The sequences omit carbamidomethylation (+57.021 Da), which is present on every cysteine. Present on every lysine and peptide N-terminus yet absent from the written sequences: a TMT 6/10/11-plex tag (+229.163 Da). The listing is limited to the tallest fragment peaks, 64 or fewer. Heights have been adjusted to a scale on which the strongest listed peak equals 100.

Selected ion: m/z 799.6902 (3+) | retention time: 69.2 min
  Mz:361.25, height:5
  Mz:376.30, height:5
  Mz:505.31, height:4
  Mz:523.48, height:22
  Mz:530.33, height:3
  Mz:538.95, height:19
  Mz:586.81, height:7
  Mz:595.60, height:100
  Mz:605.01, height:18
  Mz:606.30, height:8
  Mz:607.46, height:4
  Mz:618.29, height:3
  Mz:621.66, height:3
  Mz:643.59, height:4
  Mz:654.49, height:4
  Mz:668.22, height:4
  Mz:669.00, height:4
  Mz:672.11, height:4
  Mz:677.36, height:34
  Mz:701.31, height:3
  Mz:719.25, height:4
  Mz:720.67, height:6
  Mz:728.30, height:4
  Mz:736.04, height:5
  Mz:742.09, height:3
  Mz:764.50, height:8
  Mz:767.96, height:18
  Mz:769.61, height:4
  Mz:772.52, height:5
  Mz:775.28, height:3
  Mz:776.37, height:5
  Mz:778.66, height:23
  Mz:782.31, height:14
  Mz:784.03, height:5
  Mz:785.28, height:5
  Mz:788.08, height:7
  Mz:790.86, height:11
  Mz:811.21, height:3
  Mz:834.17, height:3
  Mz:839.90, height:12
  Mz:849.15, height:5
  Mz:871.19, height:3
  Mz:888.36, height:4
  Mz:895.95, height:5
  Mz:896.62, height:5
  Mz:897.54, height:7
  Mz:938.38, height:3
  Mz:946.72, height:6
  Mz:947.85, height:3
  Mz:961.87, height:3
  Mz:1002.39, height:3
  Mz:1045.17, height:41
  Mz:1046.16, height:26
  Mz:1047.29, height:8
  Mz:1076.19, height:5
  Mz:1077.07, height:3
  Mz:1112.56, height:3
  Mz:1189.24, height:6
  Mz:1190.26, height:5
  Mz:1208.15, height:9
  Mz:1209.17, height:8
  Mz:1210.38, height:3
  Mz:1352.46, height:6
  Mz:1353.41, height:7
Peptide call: not identified
Measured neutral mass: 2396.049 Da

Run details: Sampled organism(s): Homo sapiens. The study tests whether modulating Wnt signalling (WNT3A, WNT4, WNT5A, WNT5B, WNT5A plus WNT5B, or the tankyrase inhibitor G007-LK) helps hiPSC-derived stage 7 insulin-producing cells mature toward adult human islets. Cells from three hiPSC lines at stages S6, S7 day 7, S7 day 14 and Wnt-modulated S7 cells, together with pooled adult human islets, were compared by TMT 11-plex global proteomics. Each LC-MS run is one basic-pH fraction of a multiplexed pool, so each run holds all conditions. Sample conditions: run type: fraction series; material: hiPSC-derived pancreatic endocrine cells and adult pancreatic islets (mixed in TMT pool); extract: basic pH reversed-phase peptide fraction. Protease: trypsin. Setup: Orbitrap Fusion, CID. Fragment tolerance: 0.5 m/z.